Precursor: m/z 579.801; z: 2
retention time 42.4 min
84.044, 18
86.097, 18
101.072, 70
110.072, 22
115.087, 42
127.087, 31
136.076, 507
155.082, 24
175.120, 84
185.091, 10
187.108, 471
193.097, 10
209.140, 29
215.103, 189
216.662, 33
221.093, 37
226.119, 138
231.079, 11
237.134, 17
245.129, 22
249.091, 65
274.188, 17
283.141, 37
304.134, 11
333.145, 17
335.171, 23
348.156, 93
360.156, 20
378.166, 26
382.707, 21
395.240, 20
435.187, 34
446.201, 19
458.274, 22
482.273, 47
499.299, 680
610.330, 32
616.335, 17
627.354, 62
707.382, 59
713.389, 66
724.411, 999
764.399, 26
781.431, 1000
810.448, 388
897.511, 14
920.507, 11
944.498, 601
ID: DVYGPQPQVR
Confidence: near certain, 99%
Chemical formula: C51H79N15O16; Monoisotopic mass: 1157.5829 Da; Intensity explained: 85%; Bond coverage: 7 of 9; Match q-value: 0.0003; Measured neutral mass: 1157.587 Da
Assignments: 175.120 = y1 +R; 274.188 = y2 +V; 499.299 = y4 +PQ; 627.354 = y5 +Q; 724.411 = y6 +P; 781.431 = y7 +G; 944.498 = y8 +Y; 215.103 = b2 +DV; 378.166 = b3 +Y; 435.187 = b4 +G; 482.273 = y4-NH3; 610.330 = y5-NH3; 707.382 = y6-NH3; 764.399 = y7-NH3; 382.707 = y7-NH3++; 360.156 = b3-H2O; 187.108 = a2; 127.087 = GP-CO internal; 155.082 = GP internal; 193.097 = YG-CO internal; 221.093 = YG internal; 226.119 = PQ internal; 283.141 = GPQ internal; 446.201 = YGPQ internal; 84.044 = Q-NH3 immonium; 101.072 = Q immonium; 136.076 = Y immonium

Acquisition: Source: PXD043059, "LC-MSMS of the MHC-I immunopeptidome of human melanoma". The sample material stems from Homo sapiens. The study maps the MHC class I immunopeptidome of human melanoma to identify tumor antigens for immunotherapy. HLA class I-bound peptides were immunopurified and sequenced by LC-MS/MS, and the peptides were identified against sample-specific databases built from RNA-sequencing. The deposited runs come from several melanoma samples (cell lines or tumor tissues), each injected once or twice, with no treatment groups. Protease digestion: not performed. Acquisition was done on orbitrap.